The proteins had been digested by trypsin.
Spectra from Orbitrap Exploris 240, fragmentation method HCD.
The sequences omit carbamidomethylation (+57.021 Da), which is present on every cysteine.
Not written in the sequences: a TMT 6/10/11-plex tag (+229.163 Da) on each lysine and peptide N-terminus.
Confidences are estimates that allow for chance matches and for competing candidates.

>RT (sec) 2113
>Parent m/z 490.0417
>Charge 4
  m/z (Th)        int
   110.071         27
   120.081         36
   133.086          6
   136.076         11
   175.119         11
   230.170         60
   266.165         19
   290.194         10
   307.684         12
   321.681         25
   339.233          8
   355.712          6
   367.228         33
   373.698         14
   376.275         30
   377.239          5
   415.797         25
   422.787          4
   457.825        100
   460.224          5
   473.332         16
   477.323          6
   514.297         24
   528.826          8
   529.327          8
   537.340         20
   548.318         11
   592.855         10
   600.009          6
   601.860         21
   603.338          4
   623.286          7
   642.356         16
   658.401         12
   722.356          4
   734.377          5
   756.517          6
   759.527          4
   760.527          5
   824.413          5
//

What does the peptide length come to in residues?
Length: 10 residues.

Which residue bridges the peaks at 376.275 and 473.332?
Gap of 97.057 observed, consistent with residue mass 97.053 for proline (P).

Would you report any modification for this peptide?
Modifications to report: none.

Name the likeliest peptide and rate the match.
HFQLEQDKPK
How sure: firm

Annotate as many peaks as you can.
110.071 (Imm-H) | 120.081 (Imm-F) | 230.170 (intact tag) | 321.681 (b3^2) | 339.233 (a1) | 367.228 (b1) | 376.275 (y1) | 415.797 (y3^2) | 473.332 (y2) | 514.297 (b2) | 528.826 (y5-NH3^2) | 529.327 (y5-NH3^2+i) | 537.340 (y5^2) | 592.855 (y6-H2O^2) | 601.860 (y6^2) | 642.356 (b3) | 658.401 (y7^2)

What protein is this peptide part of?
Fatty acid synthase (Fasn, P19096), residues 1509 to 1518.

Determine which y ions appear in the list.
y1, y2, y3, y5, y6 and y7.

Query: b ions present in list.
b1, b2 and b3.

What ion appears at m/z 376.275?
At m/z 376.275: y1, corresponding to the last residue (K), charge 1+.